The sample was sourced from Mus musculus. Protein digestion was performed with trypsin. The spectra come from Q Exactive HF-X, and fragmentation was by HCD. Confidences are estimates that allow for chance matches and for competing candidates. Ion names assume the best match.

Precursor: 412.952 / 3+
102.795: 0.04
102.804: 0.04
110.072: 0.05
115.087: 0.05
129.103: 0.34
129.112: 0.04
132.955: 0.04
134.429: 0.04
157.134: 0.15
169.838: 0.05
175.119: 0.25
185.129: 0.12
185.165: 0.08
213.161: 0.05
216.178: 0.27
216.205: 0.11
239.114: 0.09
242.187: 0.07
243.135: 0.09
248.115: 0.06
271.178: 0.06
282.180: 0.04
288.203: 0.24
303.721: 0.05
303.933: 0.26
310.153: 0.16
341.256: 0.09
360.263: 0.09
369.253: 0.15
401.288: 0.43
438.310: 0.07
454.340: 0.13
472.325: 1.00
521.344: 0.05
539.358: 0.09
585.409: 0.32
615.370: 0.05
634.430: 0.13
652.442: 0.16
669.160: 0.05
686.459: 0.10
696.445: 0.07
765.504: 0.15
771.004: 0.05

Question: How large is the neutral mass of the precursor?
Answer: Applying (m/z − 1.00728) × 3 yields 1235.834 Da.

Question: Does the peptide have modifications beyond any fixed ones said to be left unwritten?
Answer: No, there is none to report.

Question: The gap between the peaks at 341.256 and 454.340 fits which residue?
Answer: The interval measures 113.084 and matches leucine or isoleucine (L/I), residue mass 113.084.

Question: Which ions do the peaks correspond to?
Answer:
* 175.119 = y1 +R
* 288.203 = y2 +L
* 401.288 = y3 +L
* 472.325 = y4 +A
* 585.409 = y5 +L
* 686.459 = y6 +T
* 242.187 = b2 +IK
* 341.256 = b3 +V
* 454.340 = b4 +I
* 652.442 = b6 +PT
* 271.178 = y2-NH3
* 765.504 = y7-H2O
* 634.430 = b6-H2O
* 157.134 = internal LA-CO
* 185.129 = internal LA
* 185.165 = internal VI-CO
* 213.161 = internal VI
* 438.310 = internal KVIP
* 129.112 = imm. R

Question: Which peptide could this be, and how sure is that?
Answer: IKVIPTLALLR [secure]

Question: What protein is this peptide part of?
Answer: Thioredoxin domain-containing protein 9 (Txndc9, Q9CQ79), residues 140 to 150.